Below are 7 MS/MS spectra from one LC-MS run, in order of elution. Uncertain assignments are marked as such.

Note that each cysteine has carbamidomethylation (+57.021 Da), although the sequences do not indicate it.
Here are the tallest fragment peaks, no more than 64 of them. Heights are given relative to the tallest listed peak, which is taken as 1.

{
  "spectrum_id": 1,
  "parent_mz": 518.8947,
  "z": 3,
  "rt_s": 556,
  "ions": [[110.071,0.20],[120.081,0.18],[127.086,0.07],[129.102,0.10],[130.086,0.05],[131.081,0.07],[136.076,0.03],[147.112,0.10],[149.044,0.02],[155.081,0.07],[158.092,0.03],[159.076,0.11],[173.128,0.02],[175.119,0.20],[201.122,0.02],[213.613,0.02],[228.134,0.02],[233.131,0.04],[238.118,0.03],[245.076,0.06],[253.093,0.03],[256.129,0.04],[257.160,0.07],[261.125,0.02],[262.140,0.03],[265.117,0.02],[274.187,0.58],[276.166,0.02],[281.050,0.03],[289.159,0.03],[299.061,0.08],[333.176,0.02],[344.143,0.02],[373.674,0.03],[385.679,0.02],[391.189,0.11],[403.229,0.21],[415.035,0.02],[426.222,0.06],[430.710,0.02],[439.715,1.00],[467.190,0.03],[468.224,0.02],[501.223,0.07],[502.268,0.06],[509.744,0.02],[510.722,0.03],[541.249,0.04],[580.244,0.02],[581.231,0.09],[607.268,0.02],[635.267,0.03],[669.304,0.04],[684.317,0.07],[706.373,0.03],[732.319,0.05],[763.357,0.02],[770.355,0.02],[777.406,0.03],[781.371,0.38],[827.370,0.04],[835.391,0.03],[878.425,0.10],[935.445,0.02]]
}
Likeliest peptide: HN[Deamidated]DVNFGTQDHNR (0.98)
Molecular formula: C63H91N23O24
Backbone bonds with an ion: 10 of 12
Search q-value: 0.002
Fragment annotation: 175.119 y1 +R, 289.159 y2 +N, 426.222 y3 +H, 213.613 y3^2, 541.249 y4 +D, 669.304 y5 +Q, 770.355 y6 +T, 385.679 y6^2, 827.370 y7 +G, 253.093 b2 +HN[Deamidated], 467.190 b4 +DV, 581.231 b5 +N, 158.092 y1-17, 110.071 H immonium, 120.081 F immonium

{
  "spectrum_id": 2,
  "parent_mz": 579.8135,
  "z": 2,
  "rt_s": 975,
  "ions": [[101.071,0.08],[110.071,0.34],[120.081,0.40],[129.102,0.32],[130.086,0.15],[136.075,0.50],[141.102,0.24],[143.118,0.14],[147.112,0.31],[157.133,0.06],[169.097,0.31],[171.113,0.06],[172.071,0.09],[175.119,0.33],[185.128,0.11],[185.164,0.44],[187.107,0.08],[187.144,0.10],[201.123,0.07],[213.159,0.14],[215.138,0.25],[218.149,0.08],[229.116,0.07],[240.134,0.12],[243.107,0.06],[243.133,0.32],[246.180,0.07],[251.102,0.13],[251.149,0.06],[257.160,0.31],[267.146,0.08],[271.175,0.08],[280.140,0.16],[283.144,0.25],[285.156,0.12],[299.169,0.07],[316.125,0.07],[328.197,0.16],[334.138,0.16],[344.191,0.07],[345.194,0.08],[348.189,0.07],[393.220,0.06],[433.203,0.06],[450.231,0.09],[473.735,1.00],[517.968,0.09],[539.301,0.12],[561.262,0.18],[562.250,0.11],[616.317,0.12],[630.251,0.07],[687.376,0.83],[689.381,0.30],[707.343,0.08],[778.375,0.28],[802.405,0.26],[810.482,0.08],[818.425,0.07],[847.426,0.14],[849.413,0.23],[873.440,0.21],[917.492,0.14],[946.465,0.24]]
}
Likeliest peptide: LVPAACTEVAK (0.99)
Molecular formula: C50H87N13O16S
Backbone bonds with an ion: 6 of 10
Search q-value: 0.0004
Fragment annotation: 147.112 y1 +K, 218.149 y2 +A, 707.343 y6, 778.375 y7 +A, 849.413 y8 +A, 946.465 y9 +P, 473.735 y9^2, 213.159 b2 +LV, 129.102 y1-18, 130.086 y1-17, 201.123 y2-17, 185.164 a2, 240.134 internal PAA, 630.251 internal PAACTE

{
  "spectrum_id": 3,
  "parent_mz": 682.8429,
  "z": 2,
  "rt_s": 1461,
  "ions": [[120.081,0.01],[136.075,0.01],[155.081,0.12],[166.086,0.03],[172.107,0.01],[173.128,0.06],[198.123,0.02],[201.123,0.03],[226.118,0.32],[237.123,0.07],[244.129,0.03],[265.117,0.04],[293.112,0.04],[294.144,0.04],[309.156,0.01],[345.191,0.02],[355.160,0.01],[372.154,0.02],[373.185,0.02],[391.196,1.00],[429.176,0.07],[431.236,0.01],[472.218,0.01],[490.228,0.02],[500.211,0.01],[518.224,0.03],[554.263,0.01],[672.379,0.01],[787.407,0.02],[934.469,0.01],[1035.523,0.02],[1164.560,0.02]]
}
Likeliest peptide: TVETFDQLQQR (0.90)
Molecular formula: C58H93N17O21
Backbone bonds with an ion: 5 of 10
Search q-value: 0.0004
Peptide ends: one end was not made by the enzyme
Fragment annotation: 431.236 y3 +QQR, 672.379 y5 +QL, 787.407 y6 +D, 1035.523 y8 +TF, 1164.560 y9 +E, 201.123 b2 +TV, 173.128 a2, 120.081 F immonium

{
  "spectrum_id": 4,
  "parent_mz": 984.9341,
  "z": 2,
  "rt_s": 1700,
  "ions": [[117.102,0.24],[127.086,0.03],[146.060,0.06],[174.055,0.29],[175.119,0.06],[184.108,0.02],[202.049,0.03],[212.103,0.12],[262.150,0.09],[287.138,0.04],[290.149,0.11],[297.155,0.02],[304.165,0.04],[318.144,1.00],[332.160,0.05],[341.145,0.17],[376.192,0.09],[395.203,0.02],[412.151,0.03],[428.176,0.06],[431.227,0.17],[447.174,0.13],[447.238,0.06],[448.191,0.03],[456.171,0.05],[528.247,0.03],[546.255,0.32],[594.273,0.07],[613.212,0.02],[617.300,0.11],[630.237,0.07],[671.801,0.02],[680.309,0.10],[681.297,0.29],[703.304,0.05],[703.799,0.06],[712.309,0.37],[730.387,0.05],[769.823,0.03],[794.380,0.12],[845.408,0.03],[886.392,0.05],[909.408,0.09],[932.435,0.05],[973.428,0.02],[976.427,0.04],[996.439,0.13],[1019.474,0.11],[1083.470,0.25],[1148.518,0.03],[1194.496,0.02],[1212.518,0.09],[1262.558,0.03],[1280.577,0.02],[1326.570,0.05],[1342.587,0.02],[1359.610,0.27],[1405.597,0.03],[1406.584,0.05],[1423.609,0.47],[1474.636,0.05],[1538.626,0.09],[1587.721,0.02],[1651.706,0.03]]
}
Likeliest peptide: VW[Dioxidation]LDPNESSDISM[Oxidation]ANSR (0.90)
Molecular formula: C80H125N23O33S
Backbone bonds with an ion: 12 of 16
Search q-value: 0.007
Fragment annotation: 175.119 y1 +R, 262.150 y2 +S, 376.192 y3 +N, 681.297 y6 +SM[Oxidation]A, 794.380 y7 +I, 909.408 y8 +D, 996.439 y9 +S, 1083.470 y10 +S, 1212.518 y11 +E, 1423.609 y13 +PN, 712.309 y13^2, 1538.626 y14 +D, 769.823 y14^2, 1651.706 y15 +L, 318.144 b2 +VW[Dioxidation], 431.227 b3 +L, 546.255 b4 +D, 886.392 b7 +PNE, 973.428 b8 +S, 617.300 y6-64, 730.387 y7-64, 845.408 y8-64, 1019.474 y10-64, 1148.518 y11-64, 1194.496 y11-18, 1262.558 y12-64, 1359.610 y13-64, 1405.597 y13-18, 1406.584 y13-17, 680.309 y13-64^2, 703.304 y13-18^2, 703.799 y13-17^2, 1474.636 y14-64, 1587.721 y15-64, 528.247 b4-18, 290.149 a2, 976.427 precursor-17^2, 184.108 internal PN-28, 212.103 internal PN, 304.165 internal W[Dioxidation]L-28, 332.160 internal W[Dioxidation]L, 341.145 internal PNE, 428.176 internal PNES, 456.171 internal DPNE, 630.237 internal PNESSD

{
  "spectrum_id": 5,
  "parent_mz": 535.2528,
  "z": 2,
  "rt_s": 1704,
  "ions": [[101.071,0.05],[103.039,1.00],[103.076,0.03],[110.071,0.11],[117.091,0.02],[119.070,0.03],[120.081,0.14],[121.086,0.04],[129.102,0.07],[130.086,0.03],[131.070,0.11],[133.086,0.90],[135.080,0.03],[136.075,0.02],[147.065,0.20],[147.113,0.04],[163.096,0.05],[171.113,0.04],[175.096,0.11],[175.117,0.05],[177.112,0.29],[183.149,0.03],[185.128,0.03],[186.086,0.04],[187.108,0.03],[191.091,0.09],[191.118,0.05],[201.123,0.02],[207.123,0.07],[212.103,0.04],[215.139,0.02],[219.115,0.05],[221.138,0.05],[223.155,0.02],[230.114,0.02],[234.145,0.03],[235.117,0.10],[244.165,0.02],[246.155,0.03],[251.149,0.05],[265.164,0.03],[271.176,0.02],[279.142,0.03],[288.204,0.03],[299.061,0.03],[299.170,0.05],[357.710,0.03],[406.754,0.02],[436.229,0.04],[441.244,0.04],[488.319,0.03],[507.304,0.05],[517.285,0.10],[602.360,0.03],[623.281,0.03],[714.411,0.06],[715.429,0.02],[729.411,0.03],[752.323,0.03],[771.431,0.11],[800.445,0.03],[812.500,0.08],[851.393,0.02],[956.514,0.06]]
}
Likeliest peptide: AFVEFDDAR (0.55)
Fragment annotation: 175.117 y1 +R, 246.155 y2 +A, 623.281 y5 +FDD, 752.323 y6 +E, 851.393 y7 +V, 219.115 b2 +AF, 191.118 a2, 120.081 F immonium, 121.086 F immonium M+1

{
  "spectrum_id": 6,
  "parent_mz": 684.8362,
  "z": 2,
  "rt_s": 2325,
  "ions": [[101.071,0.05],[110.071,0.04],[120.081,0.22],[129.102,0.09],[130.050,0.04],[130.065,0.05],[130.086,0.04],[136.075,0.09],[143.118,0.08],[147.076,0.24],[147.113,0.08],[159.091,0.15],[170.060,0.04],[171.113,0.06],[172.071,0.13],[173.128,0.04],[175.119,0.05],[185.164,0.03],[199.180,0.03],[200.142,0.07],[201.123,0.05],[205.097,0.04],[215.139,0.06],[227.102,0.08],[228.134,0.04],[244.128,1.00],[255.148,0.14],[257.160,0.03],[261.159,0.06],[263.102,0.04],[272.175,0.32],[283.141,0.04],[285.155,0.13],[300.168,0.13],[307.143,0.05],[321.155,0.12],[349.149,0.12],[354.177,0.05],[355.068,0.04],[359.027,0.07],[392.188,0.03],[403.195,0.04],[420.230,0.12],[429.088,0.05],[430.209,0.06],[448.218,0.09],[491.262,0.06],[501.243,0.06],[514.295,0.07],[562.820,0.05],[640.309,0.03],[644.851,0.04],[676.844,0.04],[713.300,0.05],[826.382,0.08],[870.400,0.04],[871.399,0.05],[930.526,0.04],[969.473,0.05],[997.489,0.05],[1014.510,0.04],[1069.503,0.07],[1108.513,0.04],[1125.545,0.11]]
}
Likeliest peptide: WLIENHGFQPQ (0.55)
Fragment annotation: 147.076 y1 +Q, 244.128 y2 +P, 1069.503 y9, 300.168 b2 +WL, 997.489 b8, 1125.545 b9 +Q, 130.050 y1-17, 227.102 y2-17, 354.177 y3-18, 501.243 y4-18, 1108.513 b9-17, 272.175 a2, 205.097 internal GF, 430.209 internal GFQP, 101.071 Q immonium, 110.071 H immonium, 120.081 F immonium, 159.091 W immonium

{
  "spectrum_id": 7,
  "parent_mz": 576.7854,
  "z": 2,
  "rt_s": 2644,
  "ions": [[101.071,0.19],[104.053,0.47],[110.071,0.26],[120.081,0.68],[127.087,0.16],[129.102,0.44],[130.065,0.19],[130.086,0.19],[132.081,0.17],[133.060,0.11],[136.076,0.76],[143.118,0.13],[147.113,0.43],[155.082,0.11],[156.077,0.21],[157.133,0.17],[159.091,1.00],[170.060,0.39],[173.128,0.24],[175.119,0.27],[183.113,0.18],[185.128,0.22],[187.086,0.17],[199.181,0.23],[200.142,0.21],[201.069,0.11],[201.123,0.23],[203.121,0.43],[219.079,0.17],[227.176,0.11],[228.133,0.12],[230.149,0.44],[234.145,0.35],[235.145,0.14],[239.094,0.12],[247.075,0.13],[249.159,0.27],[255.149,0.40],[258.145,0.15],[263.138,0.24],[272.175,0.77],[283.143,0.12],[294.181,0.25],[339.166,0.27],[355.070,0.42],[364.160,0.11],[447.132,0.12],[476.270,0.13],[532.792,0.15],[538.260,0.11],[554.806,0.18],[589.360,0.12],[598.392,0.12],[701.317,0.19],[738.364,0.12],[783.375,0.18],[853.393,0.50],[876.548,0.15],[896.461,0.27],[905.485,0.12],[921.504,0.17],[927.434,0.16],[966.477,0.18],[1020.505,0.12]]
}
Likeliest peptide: WIDESDLFK (0.90)
Molecular formula: C54H77N11O17
Backbone bonds with an ion: 5 of 8
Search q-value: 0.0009
Fragment annotation: 147.113 y1 +K, 294.181 y2 +F, 738.364 y6, 853.393 y7 +D, 966.477 y8 +I, 129.102 y1-18, 130.086 y1-17, 272.175 a2, 447.132 internal DESD, 120.081 F immonium, 159.091 W immonium

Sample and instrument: This sample is of Arabidopsis thaliana origin. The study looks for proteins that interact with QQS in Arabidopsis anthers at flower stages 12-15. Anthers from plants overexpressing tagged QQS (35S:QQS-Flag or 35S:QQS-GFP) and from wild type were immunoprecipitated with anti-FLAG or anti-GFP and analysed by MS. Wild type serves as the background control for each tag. Sample conditions: material: anthers; time: flower stage 12-15; genotype: QQS overexpression (35S:QQS-GFP); extract: anti-GFP immunoprecipitation. Protein cleavage by trypsin. These are HCD spectra acquired on LTQ.